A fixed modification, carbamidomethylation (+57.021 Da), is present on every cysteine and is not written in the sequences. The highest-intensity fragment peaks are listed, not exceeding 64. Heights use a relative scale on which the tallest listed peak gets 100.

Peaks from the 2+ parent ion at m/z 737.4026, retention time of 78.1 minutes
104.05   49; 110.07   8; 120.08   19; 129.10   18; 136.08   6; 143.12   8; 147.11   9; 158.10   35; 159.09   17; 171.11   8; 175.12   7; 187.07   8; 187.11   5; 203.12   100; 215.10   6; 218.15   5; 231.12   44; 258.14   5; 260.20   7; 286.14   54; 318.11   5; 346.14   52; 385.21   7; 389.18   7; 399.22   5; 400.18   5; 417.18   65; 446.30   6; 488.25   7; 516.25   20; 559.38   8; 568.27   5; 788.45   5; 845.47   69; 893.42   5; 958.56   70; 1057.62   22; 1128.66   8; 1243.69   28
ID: MVDAVIGNDLSVIK (99%)
Modifications: none | Formula: C64H112N16O21S | Theoretical neutral mass: 1472.7909 Da | Precursor mass error: -0.1 ppm | Bonds covered: 10 of 13 | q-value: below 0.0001 | Residues whose order the peaks leave open: M1-V2, N8-D9, S11-V12
Fragment matches: 104.05 = immonium M, 129.10 = y1-H2O, 143.12 = internal AV-CO, 147.11 = y1, 171.11 = internal AV, 187.07 = internal DA, 187.11 = internal SV, 203.12 = a2, 215.10 = internal VD, 231.12 = b2, 260.20 = y2, 286.14 = internal VDA, 346.14 = b3, 385.21 = internal VDAV, 389.18 = a4, 399.22 = internal DAVI, 400.18 = internal IGND, 417.18 = b4, 446.30 = y4, 488.25 = a5, 516.25 = b5, 559.38 = y5, 788.45 = y7, 845.47 = y8, 958.56 = y9, 1057.62 = y10, 1128.66 = y11, 1243.69 = y12

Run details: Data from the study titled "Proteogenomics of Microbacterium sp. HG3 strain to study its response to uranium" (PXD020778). Sample from Microbacterium sp. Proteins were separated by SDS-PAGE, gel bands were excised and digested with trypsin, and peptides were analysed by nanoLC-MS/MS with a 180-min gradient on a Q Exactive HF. Sample conditions: strain: HG3. The sample was digested using trypsin. The instrument in this experiment was Q Exactive HF.